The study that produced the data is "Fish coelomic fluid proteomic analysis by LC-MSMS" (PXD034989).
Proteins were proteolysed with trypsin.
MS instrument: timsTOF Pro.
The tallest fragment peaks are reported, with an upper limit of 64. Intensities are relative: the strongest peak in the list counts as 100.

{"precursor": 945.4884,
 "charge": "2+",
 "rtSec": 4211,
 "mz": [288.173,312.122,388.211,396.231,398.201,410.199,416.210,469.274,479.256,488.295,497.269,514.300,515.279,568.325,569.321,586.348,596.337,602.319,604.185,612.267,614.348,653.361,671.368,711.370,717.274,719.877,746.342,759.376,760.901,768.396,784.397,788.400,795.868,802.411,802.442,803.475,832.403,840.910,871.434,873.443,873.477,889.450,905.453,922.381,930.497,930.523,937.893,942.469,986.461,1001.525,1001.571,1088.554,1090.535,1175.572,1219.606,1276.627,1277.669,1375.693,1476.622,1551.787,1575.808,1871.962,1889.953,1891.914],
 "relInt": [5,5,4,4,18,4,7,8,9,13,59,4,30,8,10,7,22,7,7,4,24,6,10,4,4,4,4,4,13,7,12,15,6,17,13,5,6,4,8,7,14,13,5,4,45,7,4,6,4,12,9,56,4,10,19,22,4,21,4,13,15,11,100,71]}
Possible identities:
- SAGVTVVGMSAGASIDALQR (prob. 0.99)
Formula: C78H136N24O28S | Matched intensity: 48% | Bond coverage: 12 of 19 | Protein: VWFA domain-containing protein (A0A8C9XHF1) | Position in protein: 358-377 | Measured neutral mass: 1888.962 Da
Labelled peaks: 398.201 [b5-18]; 416.210 [b5]; 497.269 [b6-18]; 515.279 [b6]; 596.337 [b7-18]; 602.319 [y5]; 614.348 [b7]; 653.361 [b8-18]; 671.368 [b8]; 784.397 [b9-18]; 788.400 [y16(2+)]; 802.411 [b9]; 802.442 [y7]; 871.434 [b10-18]; 873.477 [y8]; 889.450 [b10]; 930.497 [y9]; 942.469 [b11-18]; 1001.525 [y10]; 1175.572 [b14]; 1219.606 [y12]; 1276.627 [y13]; 1375.693 [y14]; 1575.808 [y16]